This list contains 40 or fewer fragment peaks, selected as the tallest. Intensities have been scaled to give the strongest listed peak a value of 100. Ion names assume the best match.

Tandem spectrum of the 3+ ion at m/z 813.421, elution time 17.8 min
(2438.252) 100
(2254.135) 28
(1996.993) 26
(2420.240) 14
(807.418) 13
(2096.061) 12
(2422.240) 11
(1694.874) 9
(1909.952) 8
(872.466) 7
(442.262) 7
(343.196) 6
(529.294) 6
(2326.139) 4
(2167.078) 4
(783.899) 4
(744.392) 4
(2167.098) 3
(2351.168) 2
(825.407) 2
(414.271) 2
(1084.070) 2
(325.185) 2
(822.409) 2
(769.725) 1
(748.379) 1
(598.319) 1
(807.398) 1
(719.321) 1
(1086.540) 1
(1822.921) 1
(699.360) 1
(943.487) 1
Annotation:
872.47 y(8)
1694.87 y(16)
1822.92 y(17) +Q
1909.95 y(18) +S
1996.99 y(19) +S
2096.06 y(20) +V
2167.10 y(21) +A
1084.07 y(21)++
2254.14 y(22) +S
343.20 b(4)
442.26 b(5) +V
529.29 b(6) +S
744.39 b(8) +SQ
748.38 b(15)++
783.90 b(16)++ +A
325.19 b(4)-H2O
598.32 b(7)-H2O
414.27 a(5)
807.42 prec-H2O+++
2438.25 prec
ID: IASAVSSQPHPYASVAPISEAVEK
Assignment confidence: 90%
Chemical formula: C108H172N28O36 | Calculated mass: 2437.2489 Da | Intensity explained: 84% | Backbone bonds with an ion: 9 of 23 | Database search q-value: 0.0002 | Organism: Akkermansia muciniphila | Specificity: one end was not made by the enzyme | Stretches of unproven order: I1-A2, P9-V15, P17-K24

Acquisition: The sample under study is from Akkermansia muciniphila ATCC BAA-835. Sample conditions: strain: ATCC BAA-835; treatment: monoculture; medium: BHI base medium; material: cell pellet; time: 24 h. Protein digestion was performed with trypsin. Note that the instrument was timsTOF Pro.